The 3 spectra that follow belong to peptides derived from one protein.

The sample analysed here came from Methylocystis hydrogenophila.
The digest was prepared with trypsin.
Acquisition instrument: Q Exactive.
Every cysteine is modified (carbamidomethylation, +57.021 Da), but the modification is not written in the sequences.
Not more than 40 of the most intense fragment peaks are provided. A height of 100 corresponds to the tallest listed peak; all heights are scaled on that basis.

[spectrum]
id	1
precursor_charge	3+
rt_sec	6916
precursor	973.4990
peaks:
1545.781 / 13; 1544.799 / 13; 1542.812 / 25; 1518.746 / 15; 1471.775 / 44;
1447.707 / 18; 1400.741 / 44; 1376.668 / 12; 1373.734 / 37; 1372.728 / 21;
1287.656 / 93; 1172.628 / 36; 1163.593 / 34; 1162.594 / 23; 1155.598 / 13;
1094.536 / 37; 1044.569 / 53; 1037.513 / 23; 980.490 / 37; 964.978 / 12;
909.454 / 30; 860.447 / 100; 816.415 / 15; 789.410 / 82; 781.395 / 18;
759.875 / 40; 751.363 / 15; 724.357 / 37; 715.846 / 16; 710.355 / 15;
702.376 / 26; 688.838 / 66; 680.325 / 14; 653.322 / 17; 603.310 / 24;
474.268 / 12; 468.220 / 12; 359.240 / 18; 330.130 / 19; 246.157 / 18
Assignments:
359.240  y3 +ALR
474.268  y4 +D
603.310  y5 +E
702.376  y6 +V
789.410  y7 +S
860.447  y8 +A
1044.569  y10 +AL
1172.628  y11 +Q
1287.656  y12 +D
1400.741  y13 +I
1471.775  y14 +A
1542.812  y15 +A
710.355  b8
781.395  b9 +A
909.454  b10 +Q
980.490  b11 +A
1037.513  b12 +G
1094.536  b13 +G
653.322  b15++ +PN
1376.668  b16 +A
688.838  b16++
1447.707  b17 +A
724.357  b17++
1518.746  b18 +A
759.875  b18++
816.415  b19++ +I
1155.598  y11-NH3
680.325  b16-NH3++
715.846  b17-NH3++
751.363  b18-NH3++
Rank 1: GGGGRPDLAQAGGPNAAAIDQALASVEDALR
Confidence in the match: 0.99
Other contenders: none

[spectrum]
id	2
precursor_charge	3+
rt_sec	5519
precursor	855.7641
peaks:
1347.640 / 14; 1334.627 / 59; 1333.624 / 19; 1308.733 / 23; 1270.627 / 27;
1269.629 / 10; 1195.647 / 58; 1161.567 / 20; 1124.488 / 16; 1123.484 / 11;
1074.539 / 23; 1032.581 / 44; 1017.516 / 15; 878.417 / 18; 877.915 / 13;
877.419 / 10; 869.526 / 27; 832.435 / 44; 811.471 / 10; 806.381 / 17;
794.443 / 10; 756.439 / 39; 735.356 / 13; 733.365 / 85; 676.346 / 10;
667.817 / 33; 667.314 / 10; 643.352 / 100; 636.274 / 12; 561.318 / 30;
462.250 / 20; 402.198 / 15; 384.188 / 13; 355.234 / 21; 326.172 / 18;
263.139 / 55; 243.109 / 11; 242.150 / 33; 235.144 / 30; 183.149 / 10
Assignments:
462.250  y4
561.318  y5 +V
676.346  y6 +D
733.365  y7 +G
832.435  y8 +V
1017.516  y10 +GQ
1074.539  y11 +G
1161.567  y12 +S
1347.640  y14 +GE
877.915  y17++ +PFY
242.150  b3 +GAL
355.234  b4 +I
811.471  b8
794.443  b8-NH3
243.109  internal-GGQ
878.417  y17++ M+1
Rank 1: GALILNQTPFYGESGGQVGDVGVMR
Confidence in the match: 0.99
Other contenders: none

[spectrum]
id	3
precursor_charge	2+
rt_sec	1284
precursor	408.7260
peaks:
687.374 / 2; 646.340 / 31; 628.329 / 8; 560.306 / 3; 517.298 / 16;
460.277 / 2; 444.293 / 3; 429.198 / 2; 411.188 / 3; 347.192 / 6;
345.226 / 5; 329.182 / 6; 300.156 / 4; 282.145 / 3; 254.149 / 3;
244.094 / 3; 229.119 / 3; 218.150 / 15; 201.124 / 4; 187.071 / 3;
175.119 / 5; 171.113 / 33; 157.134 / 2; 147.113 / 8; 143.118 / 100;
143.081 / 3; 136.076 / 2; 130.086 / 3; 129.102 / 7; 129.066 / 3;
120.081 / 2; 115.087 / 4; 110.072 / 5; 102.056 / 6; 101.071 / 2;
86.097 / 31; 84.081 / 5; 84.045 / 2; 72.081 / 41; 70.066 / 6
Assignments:
147.113  y1 +K
218.150  y2 +A
347.192  y3 +E
460.277  y4 +I
517.298  y5 +G
646.340  y6 +E
171.113  b2 +AV
300.156  b3 +E
129.102  y1-H2O
130.086  y1-NH3
201.124  y2-NH3
329.182  y3-H2O
628.329  y6-H2O
282.145  b3-H2O
143.118  a2
187.071  internal-EG
229.119  internal-VE
429.198  internal-EGIE
72.081  imm. V
84.045  imm. E-H2O
84.081  imm. K-NH3
86.097  imm. L/I
102.056  imm. E
Rank 1: AVEGIEAK
Confidence in the match: 0.99
Other contenders: none

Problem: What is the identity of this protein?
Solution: Alanine--tRNA ligase (alaS, A0A3G8M7W0, Methylocystis rosea).

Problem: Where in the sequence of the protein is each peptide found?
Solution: GALILNQTPFYGESGGQVGDVGVMR (488-512), AVEGIEAK (787-794), GGGGRPDLAQAGGPNAAAIDQALASVEDALR (854-884).

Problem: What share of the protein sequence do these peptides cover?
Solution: Out of 890 residues, 64; that is 7%.